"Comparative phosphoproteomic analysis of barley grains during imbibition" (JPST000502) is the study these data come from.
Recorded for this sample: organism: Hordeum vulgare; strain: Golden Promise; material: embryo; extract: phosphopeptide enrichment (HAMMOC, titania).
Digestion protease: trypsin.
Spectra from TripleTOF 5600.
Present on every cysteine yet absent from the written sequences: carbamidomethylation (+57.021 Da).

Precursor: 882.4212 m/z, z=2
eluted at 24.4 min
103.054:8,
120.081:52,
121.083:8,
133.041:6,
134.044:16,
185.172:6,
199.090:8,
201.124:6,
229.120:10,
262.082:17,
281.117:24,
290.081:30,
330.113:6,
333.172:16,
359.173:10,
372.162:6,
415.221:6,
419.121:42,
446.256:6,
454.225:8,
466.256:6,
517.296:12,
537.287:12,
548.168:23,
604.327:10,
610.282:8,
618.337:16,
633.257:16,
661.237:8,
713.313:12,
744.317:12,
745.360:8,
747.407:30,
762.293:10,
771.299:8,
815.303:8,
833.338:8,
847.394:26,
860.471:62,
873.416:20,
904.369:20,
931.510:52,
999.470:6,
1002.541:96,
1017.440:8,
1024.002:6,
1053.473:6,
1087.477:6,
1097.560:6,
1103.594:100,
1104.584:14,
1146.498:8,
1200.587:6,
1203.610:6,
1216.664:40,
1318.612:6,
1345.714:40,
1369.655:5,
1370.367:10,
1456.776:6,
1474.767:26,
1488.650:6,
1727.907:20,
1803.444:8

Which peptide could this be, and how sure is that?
{"CEEELTAAIETALGEK": "very strong, 99%"}

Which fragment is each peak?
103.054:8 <unassigned>,
120.081:52 <unassigned>,
121.083:8 <unassigned>,
133.041:6 <a1>,
134.044:16 <unassigned>,
185.172:6 <unassigned>,
199.090:8 <unassigned>,
201.124:6 <unassigned>,
229.120:10 <unassigned>,
262.082:17 <a2>,
281.117:24 <unassigned>,
290.081:30 <b2>,
330.113:6 <unassigned>,
333.172:16 <y3>,
359.173:10 <unassigned>,
372.162:6 <unassigned>,
415.221:6 <unassigned>,
419.121:42 <b3>,
446.256:6 <y4>,
454.225:8 <unassigned>,
466.256:6 <y9^2>,
517.296:12 <y5>,
537.287:12 <unassigned>,
548.168:23 <b4>,
604.327:10 <unassigned>,
610.282:8 <unassigned>,
618.337:16 <y6>,
633.257:16 <unassigned>,
661.237:8 <b5>,
713.313:12 <unassigned>,
744.317:12 <unassigned>,
745.360:8 <unassigned>,
747.407:30 <unassigned>,
762.293:10 <b6>,
771.299:8 <unassigned>,
815.303:8 <unassigned>,
833.338:8 <b7>,
847.394:26 <unassigned>,
860.471:62 <y8>,
873.416:20 <p-H2O^2>,
904.369:20 <b8>,
931.510:52 <y9>,
999.470:6 <unassigned>,
1002.541:96 <y10>,
1017.440:8 <b9>,
1024.002:6 <unassigned>,
1053.473:6 <unassigned>,
1087.477:6 <unassigned>,
1097.560:6 <unassigned>,
1103.594:100 <y11>,
1104.584:14 <unassigned>,
1146.498:8 <b10>,
1200.587:6 <unassigned>,
1203.610:6 <unassigned>,
1216.664:40 <y12>,
1318.612:6 <unassigned>,
1345.714:40 <y13>,
1369.655:5 <unassigned>,
1370.367:10 <unassigned>,
1456.776:6 <y14-H2O>,
1474.767:26 <y14>,
1488.650:6 <unassigned>,
1727.907:20 <unassigned>,
1803.444:8 <unassigned>

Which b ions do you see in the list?
b2, b3, b4, b5, b6, b7, b8, b9 and b10.

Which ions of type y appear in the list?
y3, y4, y5, y6, y8, y9, y10, y11, y12, y13 and y14.

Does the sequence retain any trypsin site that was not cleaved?
None.

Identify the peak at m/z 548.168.
Assignment for m/z 548.168: b4, i.e. the first 4 residues (CEEE), charge 1+.